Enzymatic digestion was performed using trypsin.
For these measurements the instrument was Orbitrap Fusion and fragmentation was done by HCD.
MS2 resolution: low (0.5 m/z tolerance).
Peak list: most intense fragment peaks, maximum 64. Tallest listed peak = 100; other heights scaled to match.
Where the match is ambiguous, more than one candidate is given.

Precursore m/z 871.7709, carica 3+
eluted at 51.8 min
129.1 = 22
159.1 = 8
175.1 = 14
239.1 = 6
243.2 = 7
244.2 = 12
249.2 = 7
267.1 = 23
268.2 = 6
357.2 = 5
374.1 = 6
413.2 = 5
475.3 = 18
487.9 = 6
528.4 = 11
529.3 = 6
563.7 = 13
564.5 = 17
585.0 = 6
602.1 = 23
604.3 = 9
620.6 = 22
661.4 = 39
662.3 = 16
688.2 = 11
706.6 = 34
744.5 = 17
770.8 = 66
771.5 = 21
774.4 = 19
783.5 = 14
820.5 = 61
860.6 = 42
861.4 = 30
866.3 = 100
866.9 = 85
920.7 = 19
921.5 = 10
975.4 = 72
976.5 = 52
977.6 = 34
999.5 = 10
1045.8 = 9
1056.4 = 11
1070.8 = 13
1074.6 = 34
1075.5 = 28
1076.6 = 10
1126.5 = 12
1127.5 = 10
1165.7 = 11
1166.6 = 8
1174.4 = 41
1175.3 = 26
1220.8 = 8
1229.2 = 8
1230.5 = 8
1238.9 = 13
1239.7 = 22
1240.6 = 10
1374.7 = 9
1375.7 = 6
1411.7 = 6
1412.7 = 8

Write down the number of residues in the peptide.
Number of residues: 24.

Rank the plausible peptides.
- HEGFERDLAALGDKVNSLGETAQR 99%

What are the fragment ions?
975.4,y9
770.8,b14^2
976.5,y9 13C
1174.4,y22^2
661.4,y6
1074.6,y10
706.6,b13^2
1075.5,y10 13C
267.1,b2
602.1,y11^2
1239.7,b11
620.6,b11^2
774.4,y7
920.7,b17^2 or y18-18^2
475.3,y4
744.5,y14^2
662.3,y6 13C
175.1,y1
563.7,b10^2
1238.9,y23^2
1126.5,b10
688.2,y13^2
528.4,b9^2
1127.5,b10 13C
1240.6,b11 13C
604.3,y5
1374.7,y13
249.2,b2-18
1375.7,y13 13C
1411.7,b13
239.1,a2
585.0,b16^3
374.1,y3
357.2,y3-17